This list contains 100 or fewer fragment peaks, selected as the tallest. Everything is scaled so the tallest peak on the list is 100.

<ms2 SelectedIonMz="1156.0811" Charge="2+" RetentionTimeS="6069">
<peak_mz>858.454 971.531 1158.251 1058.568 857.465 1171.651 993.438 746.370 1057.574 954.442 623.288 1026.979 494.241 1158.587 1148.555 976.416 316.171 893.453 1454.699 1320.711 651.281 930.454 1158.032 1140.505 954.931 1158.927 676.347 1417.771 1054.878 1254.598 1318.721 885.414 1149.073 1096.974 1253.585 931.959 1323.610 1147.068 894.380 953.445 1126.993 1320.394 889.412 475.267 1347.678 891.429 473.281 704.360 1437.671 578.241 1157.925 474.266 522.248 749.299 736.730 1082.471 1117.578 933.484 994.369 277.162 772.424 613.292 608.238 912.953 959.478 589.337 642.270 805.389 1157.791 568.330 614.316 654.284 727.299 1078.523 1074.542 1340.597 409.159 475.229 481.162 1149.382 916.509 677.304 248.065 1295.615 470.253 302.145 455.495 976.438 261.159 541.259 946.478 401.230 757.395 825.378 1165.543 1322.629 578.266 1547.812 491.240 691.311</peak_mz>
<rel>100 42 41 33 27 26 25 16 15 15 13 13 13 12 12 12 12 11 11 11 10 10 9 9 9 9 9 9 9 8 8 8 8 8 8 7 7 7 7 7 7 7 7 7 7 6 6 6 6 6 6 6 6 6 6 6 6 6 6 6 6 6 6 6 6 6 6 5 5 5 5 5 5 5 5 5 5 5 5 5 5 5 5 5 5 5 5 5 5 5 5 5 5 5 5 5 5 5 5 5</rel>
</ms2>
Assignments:
y(4) 474.266
y(7) +PC[+71.0371]I 858.454
y(8) +L 971.531
y(9) +S 1058.568
y(10) +L 1171.651
y(11) +F 1318.721
y(12) +V 1417.771
b(4) 409.159
b(5) +I 522.248
b(6) +E 651.281
b(8) +NE 894.380
b(9) +V 993.438
b(10) +F 1140.505
b(11) +L 1253.585
b(12) +S 1340.597
b(9)-NH3 976.416
b(12)-H2O 1322.629
b(12)-NH3 1323.610
a(5) 494.241
a(6) 623.288
precursor-H2O(2+) 1147.068
b(11) iso1 1254.598
First choice: GMYGIENEVFLSLPC[+71.0371]ILN[+0.9840]AR [medium]
Measured neutral mass: 2310.148 Da

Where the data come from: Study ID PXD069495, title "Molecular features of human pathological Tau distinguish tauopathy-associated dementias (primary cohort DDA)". The analysed material came from Homo sapiens. Sample conditions: material: cerebral cortex; clinical group: Alzheimer disease; extract: sarkosyl-insoluble fraction. The protease used was trypsin. For these measurements the instrument was timsTOF Pro.